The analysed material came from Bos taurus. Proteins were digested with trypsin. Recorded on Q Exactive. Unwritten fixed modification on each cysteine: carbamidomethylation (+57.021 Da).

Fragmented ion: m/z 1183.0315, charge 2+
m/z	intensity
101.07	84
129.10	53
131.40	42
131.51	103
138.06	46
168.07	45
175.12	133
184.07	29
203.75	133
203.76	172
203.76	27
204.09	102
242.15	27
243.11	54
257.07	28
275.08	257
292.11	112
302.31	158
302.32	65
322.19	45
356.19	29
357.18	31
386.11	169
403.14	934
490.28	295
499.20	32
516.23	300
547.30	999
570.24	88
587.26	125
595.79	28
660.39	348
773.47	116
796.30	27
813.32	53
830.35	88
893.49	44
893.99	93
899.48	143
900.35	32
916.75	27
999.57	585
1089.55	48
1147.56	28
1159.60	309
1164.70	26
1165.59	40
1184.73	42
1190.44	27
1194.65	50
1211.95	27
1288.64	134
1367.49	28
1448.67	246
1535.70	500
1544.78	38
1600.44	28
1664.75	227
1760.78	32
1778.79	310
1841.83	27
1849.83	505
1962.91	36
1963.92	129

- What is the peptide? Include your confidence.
  CNQIANESCECPELLGPAFR (very strong, 99%)

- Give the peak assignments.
  175.12 → y1
322.19 → y2
490.28 → y4
547.30 → y5
660.39 → y6
773.47 → y7
999.57 → y9
1159.60 → y10
1288.64 → y11
1448.67 → y12
1535.70 → y13
1664.75 → y14
1778.79 → y15
1849.83 → y16
1962.91 → y17
275.08 → b2
403.14 → b3
516.23 → b4
587.26 → b5
830.35 → b7
1760.78 → y15-H2O
257.07 → b2-H2O
386.11 → b3-NH3
499.20 → b4-NH3
570.24 → b5-NH3
813.32 → b7-NH3
900.35 → b8-NH3
242.15 → int QI
243.11 → int NQ
356.19 → int NQI
101.07 → imm(Q)

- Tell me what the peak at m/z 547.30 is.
  The ion observed at m/z 547.30 is y5. It represents the last 5 residues (GPAFR), charge 1+.

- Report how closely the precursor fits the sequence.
  Computed m/z 1183.0221, giving +7.9 ppm error.

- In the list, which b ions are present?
  b2, b3, b4, b5 and b7.

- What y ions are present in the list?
  y1, y2, y4, y5, y6, y7, y9, y10, y11, y12, y13, y14, y15, y16 and y17.